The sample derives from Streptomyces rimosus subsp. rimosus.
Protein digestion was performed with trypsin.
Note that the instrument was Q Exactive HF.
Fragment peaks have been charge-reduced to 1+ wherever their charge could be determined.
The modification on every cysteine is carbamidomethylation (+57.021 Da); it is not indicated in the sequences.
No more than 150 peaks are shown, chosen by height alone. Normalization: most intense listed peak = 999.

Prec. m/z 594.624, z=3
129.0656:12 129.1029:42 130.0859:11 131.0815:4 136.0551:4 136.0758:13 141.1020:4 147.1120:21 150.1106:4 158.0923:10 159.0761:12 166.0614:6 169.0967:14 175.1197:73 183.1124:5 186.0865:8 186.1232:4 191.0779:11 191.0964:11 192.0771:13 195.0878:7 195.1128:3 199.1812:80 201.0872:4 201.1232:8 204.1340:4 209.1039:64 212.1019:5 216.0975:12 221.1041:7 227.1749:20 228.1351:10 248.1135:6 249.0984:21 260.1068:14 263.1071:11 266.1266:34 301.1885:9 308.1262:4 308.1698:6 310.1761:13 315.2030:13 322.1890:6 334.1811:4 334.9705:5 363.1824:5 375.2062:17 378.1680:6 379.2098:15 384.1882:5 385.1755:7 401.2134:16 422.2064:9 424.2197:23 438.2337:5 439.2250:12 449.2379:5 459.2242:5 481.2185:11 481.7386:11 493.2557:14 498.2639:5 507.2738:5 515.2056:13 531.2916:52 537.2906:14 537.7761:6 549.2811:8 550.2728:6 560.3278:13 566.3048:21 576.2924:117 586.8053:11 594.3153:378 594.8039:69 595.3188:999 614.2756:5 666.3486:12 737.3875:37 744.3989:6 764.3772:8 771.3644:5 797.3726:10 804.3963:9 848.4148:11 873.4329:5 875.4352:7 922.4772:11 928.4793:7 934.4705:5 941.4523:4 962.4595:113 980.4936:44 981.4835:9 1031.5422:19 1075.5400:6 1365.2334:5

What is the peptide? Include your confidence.
QHHEVGTAGQAEINYK 99%

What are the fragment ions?
  147.11 y1
  310.18 y2
  424.22 y3
  666.35 y5
  737.39 y6
  922.48 y8
  576.29 y11²⁺
  266.13 b2
  459.22 b9²⁺
  129.10 y1-H2O
  130.09 y1-NH3
  848.41 y7-NH3
  248.11 b2-H2O
  249.10 b2-NH3
  385.18 b3-H2O
  515.21 b4-NH3
  614.28 b5-NH3
  771.36 b7-H2O
  136.08 imm Y